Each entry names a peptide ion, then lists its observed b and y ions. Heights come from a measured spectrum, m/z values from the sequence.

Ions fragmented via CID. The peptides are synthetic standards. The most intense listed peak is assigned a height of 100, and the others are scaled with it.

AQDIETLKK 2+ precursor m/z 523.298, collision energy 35
846.493   100% (y7)
731.466   35% (y6)
618.382   24% (y5)
315.130   23% (b3)
487.779   23% (y8++)
200.103   19% (b2)
489.340   19% (y4)
557.257   10% (b5)
423.750   8% (y7++)
771.388   6% (b7)
428.214   5% (b4)
899.483   5% (b8)
275.208   3% (y2)
388.292   3% (y3)
658.304   2% (b6)

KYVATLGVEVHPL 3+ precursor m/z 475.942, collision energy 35
594.325   100% (y5)
416.750   68% (b8++)
465.282   56% (y4)
733.424   52% (b7)
375.711   51% (y7++)
367.216   39% (b7++)
676.403   36% (b6)
347.200   33% (y6++)
750.414   32% (y7)
563.319   25% (b5)
693.393   18% (y6)
366.214   17% (y3)
432.253   16% (y8++)
530.805   16% (b10++)
599.335   15% (b11++)
338.705   11% (b6++)
229.155   9% (y2)
832.493   9% (b8)
297.666   7% (y5++)
391.234   6% (b3)
462.271   6% (b4)
481.271   5% (b9++)
647.861   5% (b12++)
649.361   3% (y12++)
282.163   2% (b5++)
863.499   2% (y8)
961.535   2% (b9)
518.295   1% (y10++)

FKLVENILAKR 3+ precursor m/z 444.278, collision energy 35
528.332   100% (y9++)
471.790   22% (y8++)
487.335   20% (y4)
374.251   19% (y3)
276.171   15% (b2)
422.256   14% (y7++)
592.380   14% (y10++)
488.323   9% (b4)
175.119   8% (y1)
389.255   8% (b3)
357.735   7% (y6++)
714.462   6% (y6)
731.409   6% (b6)
844.493   6% (b7)
600.419   5% (y5)
244.171   4% (y4++)
843.505   4% (y7)
303.214   3% (y2)
366.208   3% (b6++)
617.366   3% (b5)
300.713   2% (y5++)
514.811   1% (b9++)

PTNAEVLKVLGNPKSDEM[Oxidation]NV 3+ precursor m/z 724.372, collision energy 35
970.493   100% (b18++)
987.004   72% (y18++)
1027.515   63% (b19++)
610.285   41% (y11++)
710.266   30% (y6)
832.454   30% (b16++)
929.983   26% (y17++)
935.414   26% (y8)
667.377   24% (b13++)
618.851   22% (b12++)
894.464   20% (y16++)
659.819   19% (y12++)
1037.528   17% (y19++)
533.319   15% (b10++)
896.976   15% (b17++)
427.243   13% (b8++)
513.230   13% (b5)
623.234   13% (y5)
829.943   13% (y15++)
1106.478   13% (y10)
612.299   11% (b6)
780.409   11% (y14++)
952.546   11% (b9)
476.777   9% (b9++)
853.478   9% (b8)
1219.562   7% (y11)
232.129   6% (y2)
384.188   6% (b4)
419.684   6% (y7++)
468.211   6% (y8++)
553.743   6% (y10++)
313.151   4% (b3)
379.165   4% (y3)
508.207   4% (y4)
525.232   4% (y9++)
1049.457   4% (y9)
1065.630   4% (b10)
1122.652   4% (b11)

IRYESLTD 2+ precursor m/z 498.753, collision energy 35
432.235   100% (b7++)
762.414   61% (b6)
863.462   32% (b7)
235.092   30% (y2)
562.298   10% (b4)
435.209   6% (y4)
727.314   6% (y6)
381.711   5% (b6++)
649.330   5% (b5)
270.192   3% (b2)
433.256   3% (b3)
442.211   3% (y7++)
348.177   2% (y3)
564.251   2% (y5)

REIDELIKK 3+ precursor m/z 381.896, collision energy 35
514.262   100% (b4)
643.305   77% (b5)
373.226   65% (y6++)
251.192   40% (y4++)
322.156   35% (b5++)
315.713   32% (y5++)
388.292   29% (y3)
501.376   28% (y4)
399.235   23% (b3)
275.208   20% (y2)
499.287   20% (b8++)
257.635   15% (b4++)
286.151   15% (b2)
147.113   14% (y1)
756.389   11% (b6)
630.419   9% (y5)
429.768   8% (y7++)
869.473   8% (b7)
194.650   6% (y3++)
494.290   3% (y8++)
143.579   2% (b2++)
200.121   2% (b3++)

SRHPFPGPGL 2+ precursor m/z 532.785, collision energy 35
440.250   100% (y5)
625.320   91% (b5)
467.238   27% (b9++)
286.176   15% (y3)
381.199   14% (b3)
684.372   12% (y7)
779.395   9% (b7)
244.140   7% (b2)
821.430   7% (y8)
343.198   4% (y4)
587.319   4% (y6)
438.727   3% (b8++)
478.252   3% (b4)
722.373   3% (b6)
489.269   1% (y9++)

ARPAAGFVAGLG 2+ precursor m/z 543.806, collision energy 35
506.290   100% (b11++)
898.489   12% (b10)
449.748   11% (b10++)
841.468   8% (b9)
770.431   6% (b8)
859.467   4% (y10)
671.362   3% (b7)
246.145   2% (y3)
317.182   2% (y4)
416.250   2% (y5)
421.238   2% (b9++)
189.123   1% (y2)
228.146   1% (b2)

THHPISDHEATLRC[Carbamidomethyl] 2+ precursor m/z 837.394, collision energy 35
1298.616   100% (y11)
718.341   91% (y12++)
886.420   32% (y7)
376.173   27% (b3)
788.369   23% (b7)
649.812   17% (y11++)
748.374   12% (b13++)
1088.479   11% (y9)
620.318   9% (y5)
1201.563   9% (y10)
1435.675   9% (y12)
786.870   7% (y13++)
239.114   4% (b2)
586.310   4% (b5)
749.361   4% (y6)
1054.470   4% (b9)
549.281   3% (y4)
1001.447   3% (y8)
335.150   2% (y2)
448.234   2% (y3)
601.285   2% (y10++)
1125.507   2% (b10)
673.342   1% (b6)
925.427   1% (b8)
1339.639   1% (b12)

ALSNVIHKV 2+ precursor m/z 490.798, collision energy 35
398.737   100% (y7++)
796.468   97% (y7)
383.240   37% (y3)
246.181   35% (y2)
735.415   35% (b7)
496.324   30% (y4)
432.259   24% (b8++)
185.128   23% (b2)
455.279   22% (y8++)
709.436   20% (y6)
595.393   15% (y5)
598.356   9% (b6)
272.160   8% (b3)
355.221   6% (y6++)
368.211   5% (b7++)
386.203   5% (b4)
863.510   4% (b8)
248.666   3% (y4++)

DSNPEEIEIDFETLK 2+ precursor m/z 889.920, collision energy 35
731.869   100% (y12++)
994.509   94% (y8)
1107.593   59% (y9)
788.891   58% (y13++)
752.383   49% (y6)
785.331   49% (b7)
865.467   36% (y7)
1027.458   30% (b9)
1462.731   28% (y12)
672.247   26% (b6)
637.356   24% (y5)
1236.636   21% (y10)
914.374   17% (b8)
832.407   16% (y14++)
1142.485   16% (b10)
490.287   12% (y4)
543.205   11% (b5)
1632.728   9% (b14)
1365.678   8% (y11)
361.245   7% (y3)
683.343   7% (y11++)
317.109   6% (b3)
1289.553   6% (b11)
1418.596   6% (b12)
1519.643   6% (b13)
554.300   5% (y9++)
414.162   4% (b4)
433.237   4% (y7++)
260.197   1% (y2)

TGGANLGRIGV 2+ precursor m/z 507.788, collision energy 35
501.314   100% (y5)
728.441   40% (y7)
614.398   27% (y6)
449.249   25% (b10++)
727.385   19% (b8)
840.469   16% (b9)
420.738   14% (b9++)
288.192   12% (y3)
428.754   12% (y9++)
216.098   11% (b3)
287.135   11% (b4)
401.178   10% (b5)
444.293   10% (y4)
364.724   9% (y7++)
175.108   7% (y2)
514.262   7% (b6)
856.500   7% (y9)
799.478   4% (y8)
159.076   3% (b2)
400.243   2% (y8++)
897.490   2% (b10)
571.283   1% (b7)

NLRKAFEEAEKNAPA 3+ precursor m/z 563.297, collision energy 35
751.392   100% (b13++)
187.108   15% (y2)
658.852   11% (b11++)
715.873   9% (b12++)
494.764   8% (b8++)
700.362   8% (y7)
430.243   5% (b7++)
530.283   5% (b9++)
583.367   5% (b5)
629.325   5% (y6)
365.722   4% (b6++)
500.283   4% (y5)
829.405   4% (y8)
594.804   3% (b10++)
730.436   3% (b6)
258.145   2% (y3)
512.330   2% (b4)
553.262   2% (y10++)
859.478   2% (b7)
988.521   1% (b8)